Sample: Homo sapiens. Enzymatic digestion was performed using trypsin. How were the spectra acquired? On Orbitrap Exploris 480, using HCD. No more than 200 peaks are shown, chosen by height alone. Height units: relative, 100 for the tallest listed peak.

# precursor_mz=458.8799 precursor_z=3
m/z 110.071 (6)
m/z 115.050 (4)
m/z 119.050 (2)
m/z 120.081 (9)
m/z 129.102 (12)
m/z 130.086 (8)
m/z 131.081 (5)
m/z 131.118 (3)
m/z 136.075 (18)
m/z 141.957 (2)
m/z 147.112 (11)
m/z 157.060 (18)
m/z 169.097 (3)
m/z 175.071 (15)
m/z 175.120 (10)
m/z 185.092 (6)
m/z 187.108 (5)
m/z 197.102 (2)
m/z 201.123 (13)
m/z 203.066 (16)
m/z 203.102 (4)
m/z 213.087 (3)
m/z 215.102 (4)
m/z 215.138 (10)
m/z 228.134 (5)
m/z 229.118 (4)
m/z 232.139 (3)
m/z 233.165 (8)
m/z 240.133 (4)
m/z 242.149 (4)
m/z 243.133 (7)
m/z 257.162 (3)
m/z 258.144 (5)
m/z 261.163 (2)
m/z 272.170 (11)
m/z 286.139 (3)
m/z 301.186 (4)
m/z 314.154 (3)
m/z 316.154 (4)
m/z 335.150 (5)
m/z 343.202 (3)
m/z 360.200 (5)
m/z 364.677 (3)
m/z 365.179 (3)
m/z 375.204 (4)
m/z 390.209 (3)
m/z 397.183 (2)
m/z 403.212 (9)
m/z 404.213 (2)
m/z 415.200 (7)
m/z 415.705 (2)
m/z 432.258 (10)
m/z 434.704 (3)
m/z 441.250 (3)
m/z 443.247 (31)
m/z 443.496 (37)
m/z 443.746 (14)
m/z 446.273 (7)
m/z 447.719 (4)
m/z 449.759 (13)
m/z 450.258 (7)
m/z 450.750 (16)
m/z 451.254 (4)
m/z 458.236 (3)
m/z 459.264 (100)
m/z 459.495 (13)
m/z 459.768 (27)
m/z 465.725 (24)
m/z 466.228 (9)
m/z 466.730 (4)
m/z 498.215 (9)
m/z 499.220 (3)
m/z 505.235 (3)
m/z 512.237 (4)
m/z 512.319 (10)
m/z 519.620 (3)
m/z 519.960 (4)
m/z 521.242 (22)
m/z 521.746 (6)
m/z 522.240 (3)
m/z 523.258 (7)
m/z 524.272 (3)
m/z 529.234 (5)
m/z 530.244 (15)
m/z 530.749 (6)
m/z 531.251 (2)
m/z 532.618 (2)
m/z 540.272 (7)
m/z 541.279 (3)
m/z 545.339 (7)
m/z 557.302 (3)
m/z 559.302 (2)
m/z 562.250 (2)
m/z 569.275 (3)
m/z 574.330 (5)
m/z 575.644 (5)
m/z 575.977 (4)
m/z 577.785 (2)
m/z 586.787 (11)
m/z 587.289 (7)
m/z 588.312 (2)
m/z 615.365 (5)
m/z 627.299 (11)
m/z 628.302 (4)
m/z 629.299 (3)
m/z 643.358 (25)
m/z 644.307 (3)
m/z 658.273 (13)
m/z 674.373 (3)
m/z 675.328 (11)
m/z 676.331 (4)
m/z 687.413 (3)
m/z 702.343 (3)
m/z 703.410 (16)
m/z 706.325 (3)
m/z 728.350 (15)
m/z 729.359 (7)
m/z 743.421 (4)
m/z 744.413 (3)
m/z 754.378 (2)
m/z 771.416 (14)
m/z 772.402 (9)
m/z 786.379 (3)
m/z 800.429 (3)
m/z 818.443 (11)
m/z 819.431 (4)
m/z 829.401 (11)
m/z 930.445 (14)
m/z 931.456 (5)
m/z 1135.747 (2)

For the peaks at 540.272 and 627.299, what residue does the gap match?
With a residue mass of 87.032, serine (S) matches the gap of 87.027.

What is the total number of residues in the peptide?
12 amino acid residues.

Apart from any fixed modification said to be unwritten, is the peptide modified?
None.

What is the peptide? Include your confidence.
SDLETTTSHMPR
Chance of being right: 0.99

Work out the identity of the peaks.
y1: 175.120
y2: 272.170
y3: 403.212
y4: 540.272
y5: 627.299
y5(2+): 314.154
y6: 728.350
y6(2+): 364.677
y7: 829.401
y7(2+): 415.200
y8: 930.445
y8(2+): 465.725
y9(2+): 530.244
y10(2+): 586.787
y11(2+): 644.307
b2: 203.066
b3: 316.154
y9-18(2+): 521.242
y10-18(2+): 577.785
a2: 175.071
imm(H): 110.071
y3 iso1: 404.213
y7(2+) iso1: 415.705
y8(2+) iso1: 466.228
y8(2+) iso2: 466.730
y9-18(2+) iso1: 521.746
y9(2+) iso1: 530.749
y9(2+) iso2: 531.251
y4 iso1: 541.279
y10(2+) iso1: 587.289
y5 iso1: 628.302
y6 iso1: 729.359
y8 iso1: 931.456

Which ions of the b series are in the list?
b2 and b3.

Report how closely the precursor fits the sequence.
The deviation from the calculated m/z of 458.8821 is -4.8 ppm.

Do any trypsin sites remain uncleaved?
No, none.

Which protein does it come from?
Transforming growth factor beta-1-induced transcript 1 protein (TGFB1I1, O43294), residues 9 to 20.